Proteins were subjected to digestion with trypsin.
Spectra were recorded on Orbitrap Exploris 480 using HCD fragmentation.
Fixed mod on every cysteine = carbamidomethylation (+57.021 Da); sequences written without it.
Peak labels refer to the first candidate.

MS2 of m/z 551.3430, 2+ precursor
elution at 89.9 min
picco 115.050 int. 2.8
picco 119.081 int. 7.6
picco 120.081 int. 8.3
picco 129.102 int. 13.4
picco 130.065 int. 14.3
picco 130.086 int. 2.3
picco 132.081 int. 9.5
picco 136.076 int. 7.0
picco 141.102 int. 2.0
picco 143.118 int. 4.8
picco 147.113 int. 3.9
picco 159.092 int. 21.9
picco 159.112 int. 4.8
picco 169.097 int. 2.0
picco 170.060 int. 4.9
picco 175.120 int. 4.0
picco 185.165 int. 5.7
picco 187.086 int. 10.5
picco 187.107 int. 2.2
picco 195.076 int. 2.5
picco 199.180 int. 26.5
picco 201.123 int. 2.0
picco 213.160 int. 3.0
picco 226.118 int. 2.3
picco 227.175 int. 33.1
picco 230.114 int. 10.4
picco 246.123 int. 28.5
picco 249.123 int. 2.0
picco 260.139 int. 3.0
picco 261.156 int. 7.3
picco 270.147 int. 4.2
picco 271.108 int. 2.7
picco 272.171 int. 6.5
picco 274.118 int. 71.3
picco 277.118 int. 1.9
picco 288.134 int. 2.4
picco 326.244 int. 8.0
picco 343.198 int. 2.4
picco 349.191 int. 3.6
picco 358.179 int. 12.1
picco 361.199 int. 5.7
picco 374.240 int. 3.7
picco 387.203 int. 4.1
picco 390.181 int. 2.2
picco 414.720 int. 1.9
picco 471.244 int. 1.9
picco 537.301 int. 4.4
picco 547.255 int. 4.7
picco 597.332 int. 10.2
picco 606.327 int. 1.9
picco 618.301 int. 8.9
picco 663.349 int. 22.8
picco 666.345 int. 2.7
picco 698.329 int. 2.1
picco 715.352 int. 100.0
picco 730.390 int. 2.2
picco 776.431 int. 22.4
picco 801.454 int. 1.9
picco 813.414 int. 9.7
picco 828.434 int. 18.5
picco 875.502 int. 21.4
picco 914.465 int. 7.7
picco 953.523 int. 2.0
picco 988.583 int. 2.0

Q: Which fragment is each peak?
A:
y1 +K 147.113
y3 +MA 349.191
y6 +TGV 606.327
y7 +G 663.349
y8 +L 776.431
y9 +V 875.502
y10 +L 988.583
b2 +LL 227.175
b3 +V 326.244
y1-H2O 129.102
y1-NH3 130.086
y2-NH3 201.123
a2 199.180

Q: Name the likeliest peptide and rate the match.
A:
* LLVLGTGVMAK [0.90]
Likely co-fragmented peptide: WTFEYLNK [z=2] - y2 261.156, b2 288.134, y3 374.240, y4 537.301, y5 666.345, y6 813.414, y7 914.465